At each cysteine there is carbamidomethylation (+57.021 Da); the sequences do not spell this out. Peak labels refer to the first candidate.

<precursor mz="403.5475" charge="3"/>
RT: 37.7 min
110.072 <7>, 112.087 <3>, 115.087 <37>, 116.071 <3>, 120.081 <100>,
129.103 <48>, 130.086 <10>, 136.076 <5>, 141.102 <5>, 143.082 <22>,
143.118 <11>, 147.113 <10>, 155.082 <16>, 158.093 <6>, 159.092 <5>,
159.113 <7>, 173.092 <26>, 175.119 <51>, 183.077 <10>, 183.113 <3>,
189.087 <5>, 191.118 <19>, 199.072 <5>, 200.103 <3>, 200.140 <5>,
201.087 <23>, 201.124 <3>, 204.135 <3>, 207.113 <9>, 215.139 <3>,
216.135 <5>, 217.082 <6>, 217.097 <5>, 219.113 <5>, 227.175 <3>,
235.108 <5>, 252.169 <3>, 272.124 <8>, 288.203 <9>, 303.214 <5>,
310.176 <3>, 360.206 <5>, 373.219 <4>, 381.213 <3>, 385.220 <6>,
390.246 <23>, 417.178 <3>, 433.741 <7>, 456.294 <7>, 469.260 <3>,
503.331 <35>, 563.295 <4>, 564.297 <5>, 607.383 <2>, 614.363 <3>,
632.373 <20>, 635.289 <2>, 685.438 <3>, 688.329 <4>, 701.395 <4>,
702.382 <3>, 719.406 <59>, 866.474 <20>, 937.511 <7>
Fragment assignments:
ion	m/z
y1 +R	175.119
y2 +K	303.214
y3 +S	390.246
y4 +L	503.331
y4^2	252.169
y5 +E	632.373
y6 +S	719.406
y6^2	360.206
y7 +F	866.474
y7^2	433.741
y8 +A	937.511
y8^2	469.260
b2 +AA	143.082
b3 +E	272.124
y1-17	158.093
y3-17	373.219
y5-18	614.363
y6-18	701.395
y6-17	702.382
a2	115.087
internal-AE-28	173.092
internal-AE-18	183.077
internal-LS-18	183.113
internal-SE-28	189.087
internal-AF-28	191.118
internal-SE-18	199.072
internal-AE	201.087
internal-LS	201.124
internal-FS-28	207.113
internal-SK	216.135
internal-SE	217.082
internal-FS-18	217.097
internal-AF	219.113
internal-FS	235.108
imm R-17	112.087
imm F	120.081
Ranking:
  AAEAFSELSKR - near certain, 99%
Monoisotopic mass: 1207.6197 Da
Error: +0.8 ppm
Matched intensity: 74%
Bonds covered: 9 of 10
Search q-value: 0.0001
Source protein: Epidermal growth factor receptor kinase substrate 8 (Eps8, Q08509)
Position in protein: 290-300
Organism: Mus musculus
Residues whose order the peaks leave open: none

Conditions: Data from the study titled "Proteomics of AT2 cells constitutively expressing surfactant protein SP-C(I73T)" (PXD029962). Taxonomy: Mus musculus. Sample details: strain: C57BL/6J; material: isolated lung alveolar type 2 cells; genotype: wild type (WT/CreERT). The enzyme used for digestion was trypsin. Fragment spectra were generated by HCD and measured on Q Exactive HF.